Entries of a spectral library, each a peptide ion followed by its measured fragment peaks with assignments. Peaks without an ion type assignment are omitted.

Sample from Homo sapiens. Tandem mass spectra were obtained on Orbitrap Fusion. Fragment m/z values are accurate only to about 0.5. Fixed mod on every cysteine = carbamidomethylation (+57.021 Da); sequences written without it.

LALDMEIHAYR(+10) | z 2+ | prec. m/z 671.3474
157.09[62] <a(2)>
185.11[98] <y(1) or b(2)>
298.21[7] <b(3)>
348.21[17] <y(2)>
413.25[12] <b(4)>
419.24[37] <y(3)>
465.37[23] <y(7)^2+>
522.95[22] <y(8)^2+>
538.29[9] <y(4)-H2O>
556.33[69] <y(4)>
557.27[14] <y(4) isotope>
579.46[24] <y(9)^2+ or b(10)^2+>
673.35[7] <b(6)>
780.47[7] <y(6)-H2O>
798.43[52] <y(6)>
799.45[14] <y(6) isotope>
929.49[65] <y(7)>
930.49[27] <y(7) isotope>
1026.41[10] <y(8)-H2O>
1044.48[100] <y(8)>
1045.49[49] <y(8) isotope>
1157.56[50] <y(9)>
1158.53[29] <y(9) isotope>
1228.60[21] <y(10)>
1229.59[15] <y(10) isotope>
Estimated confidence: very strong

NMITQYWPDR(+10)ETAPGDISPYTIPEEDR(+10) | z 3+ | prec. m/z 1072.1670
185.15[29] <y(1)>
218.10[29] <a(2)>
246.03[34] <b(2)>
300.12[16] <y(2)>
359.12[30] <b(3)>
429.10[10] <y(3)>
442.18[9] <b(4)-H2O>
460.24[8] <b(4)>
565.43[11] <y(9)^2+>
637.33[14] <y(5)-H2O>
655.31[66] <y(5)>
656.27[22] <y(5) isotope>
751.39[9] <b(6) or y(13)^2+>
768.36[15] <y(6)>
799.68[8] <y(14)^2+ or b(13)-H2O^2+>
869.38[23] <y(7)>
870.33[8] <y(7) isotope>
1032.40[17] <y(8)>
1033.66[26] <y(18)^2+>
1129.50[100] <y(9)>
1130.50[60] <y(9) isotope>
1139.69[66] <y(20)^2+>
1149.55[9] <b(9)>
1216.50[57] <y(10)>
1217.50[37] <y(10) isotope>
1232.75[44] <y(21)^2+>
1298.54[9] <b(10)-NH3>
1329.60[28] <y(11)>
1330.64[21] <y(11) isotope>
1378.36[13] <y(23)^2+>
1428.78[56] <y(24)^2+>
1485.40[19] <y(25)^2+>
1527.59[10] <b(12)-H2O>
1598.71[23] <y(14)>
1599.69[24] <y(14) isotope>
1616.69[26] <b(13)>
1617.62[24] <b(13) isotope>
Estimated confidence: very strong